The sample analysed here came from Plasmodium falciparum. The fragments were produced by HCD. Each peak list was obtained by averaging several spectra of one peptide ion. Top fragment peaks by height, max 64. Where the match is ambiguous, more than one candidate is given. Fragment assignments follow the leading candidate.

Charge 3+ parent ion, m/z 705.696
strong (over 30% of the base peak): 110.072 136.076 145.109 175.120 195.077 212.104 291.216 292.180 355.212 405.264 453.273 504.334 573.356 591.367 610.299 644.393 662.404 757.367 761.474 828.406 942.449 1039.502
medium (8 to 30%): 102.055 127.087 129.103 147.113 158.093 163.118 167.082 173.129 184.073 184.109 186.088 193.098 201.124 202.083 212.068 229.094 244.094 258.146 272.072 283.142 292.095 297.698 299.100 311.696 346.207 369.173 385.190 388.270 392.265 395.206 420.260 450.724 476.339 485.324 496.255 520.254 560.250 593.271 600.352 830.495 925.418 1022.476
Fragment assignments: b_3 (504.334), b_5-18 (644.393), y_9 (1039.502), immonium Y (136.076), b_2 (405.264), b_5 (662.404), y_7 (828.406), b_4-18 (573.356), internal NP (212.104), y_6 (757.367), b_4 (591.367), y_5 (610.299), b_1 (292.180), cleaved tag (145.109), y_8 (942.449), y_1 (175.120), b_6 (761.474), internal PNA (283.142), y_4 (496.255), y_3 (395.206), a_3 (476.339), internal SN (202.083), y_9^2+ (520.254), y_8-17 (925.418), b_7-18 (830.495), internal SN-18 (184.073), y_1-17 (158.093), internal NP-28 (184.109), internal NA (186.088), y_5-17 (593.271), y_9-17 (1022.476), internal VSA (258.146), internal NN (229.094)
Hits: {"[+144.1021]-FLVSAVSNNPNAFNTGYR": "99%"}
Mods: an iTRAQ 4-plex tag on the N-terminus; Calculated monoisotopic mass: 2114.0667 Da; Matched intensity: 68%; Residues the ladder does not order: S7-N9, G16-Y17